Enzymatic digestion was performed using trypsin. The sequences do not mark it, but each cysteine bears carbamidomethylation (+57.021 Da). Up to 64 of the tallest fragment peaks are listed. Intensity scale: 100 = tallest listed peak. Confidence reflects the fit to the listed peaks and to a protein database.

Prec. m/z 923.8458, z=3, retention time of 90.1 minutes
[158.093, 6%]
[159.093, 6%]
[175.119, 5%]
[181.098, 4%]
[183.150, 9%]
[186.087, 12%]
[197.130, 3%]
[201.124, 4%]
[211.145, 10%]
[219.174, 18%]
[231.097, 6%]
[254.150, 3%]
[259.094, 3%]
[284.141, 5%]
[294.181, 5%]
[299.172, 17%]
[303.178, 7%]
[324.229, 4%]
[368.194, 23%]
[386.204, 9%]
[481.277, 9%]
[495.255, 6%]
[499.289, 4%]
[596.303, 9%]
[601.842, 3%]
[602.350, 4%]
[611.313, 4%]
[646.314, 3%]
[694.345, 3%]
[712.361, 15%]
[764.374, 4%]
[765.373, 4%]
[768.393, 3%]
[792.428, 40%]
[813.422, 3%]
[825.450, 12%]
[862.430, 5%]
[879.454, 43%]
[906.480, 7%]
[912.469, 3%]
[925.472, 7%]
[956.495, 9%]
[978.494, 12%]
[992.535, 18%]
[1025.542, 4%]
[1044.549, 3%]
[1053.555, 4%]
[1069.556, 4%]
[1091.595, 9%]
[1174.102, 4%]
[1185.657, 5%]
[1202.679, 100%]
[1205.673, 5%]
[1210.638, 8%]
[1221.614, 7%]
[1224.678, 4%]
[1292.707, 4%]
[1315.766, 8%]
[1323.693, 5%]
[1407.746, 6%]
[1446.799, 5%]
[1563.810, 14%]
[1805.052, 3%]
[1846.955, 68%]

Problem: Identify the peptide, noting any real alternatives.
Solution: NAISLPTIGGSQALMLPLLSPVTFNSK
Estimated confidence: very high, 99%

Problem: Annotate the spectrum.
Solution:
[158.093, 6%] a2
[159.093, 6%] unknown
[175.119, 5%] unknown
[181.098, 4%] unknown
[183.150, 9%] internal-LP-CO
[186.087, 12%] b2
[197.130, 3%] internal-PV
[201.124, 4%] internal-IS
[211.145, 10%] internal-LP
[219.174, 18%] unknown
[231.097, 6%] unknown
[254.150, 3%] unknown
[259.094, 3%] unknown
[284.141, 5%] unknown
[294.181, 5%] unknown
[299.172, 17%] b3
[303.178, 7%] unknown
[324.229, 4%] internal-LPL
[368.194, 23%] b4-H2O
[386.204, 9%] b4
[481.277, 9%] b5-H2O
[495.255, 6%] y4
[499.289, 4%] b5
[596.303, 9%] y5
[601.842, 3%] y11 2+
[602.350, 4%] unknown
[611.313, 4%] unknown
[646.314, 3%] unknown
[694.345, 3%] unknown
[712.361, 15%] unknown
[764.374, 4%] unknown
[765.373, 4%] unknown
[768.393, 3%] unknown
[792.428, 40%] y7
[813.422, 3%] unknown
[825.450, 12%] unknown
[862.430, 5%] y8-NH3
[879.454, 43%] y8
[906.480, 7%] unknown
[912.469, 3%] unknown
[925.472, 7%] unknown
[956.495, 9%] unknown
[978.494, 12%] unknown
[992.535, 18%] y9
[1025.542, 4%] unknown
[1044.549, 3%] unknown
[1053.555, 4%] unknown
[1069.556, 4%] unknown
[1091.595, 9%] unknown
[1174.102, 4%] unknown
[1185.657, 5%] y11-NH3
[1202.679, 100%] y11
[1205.673, 5%] unknown
[1210.638, 8%] b13
[1221.614, 7%] unknown
[1224.678, 4%] unknown
[1292.707, 4%] y25 2+
[1315.766, 8%] y12
[1323.693, 5%] unknown
[1407.746, 6%] unknown
[1446.799, 5%] y13
[1563.810, 14%] unknown
[1805.052, 3%] unknown
[1846.955, 68%] unknown

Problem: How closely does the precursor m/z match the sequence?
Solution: Using the theoretical m/z of 923.8455, one obtains an error of +0.3 ppm.

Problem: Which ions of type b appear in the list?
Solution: b2, b3, b4, b5 and b13.

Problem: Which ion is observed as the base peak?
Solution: Identity of m/z 1202.679: y11 - the last 11 residues (PLLSPVTFNSK), charge 1+.

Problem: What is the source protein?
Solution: Cdc42 effector protein 3 (CDC42EP3, Q9UKI2), residues 105 to 131.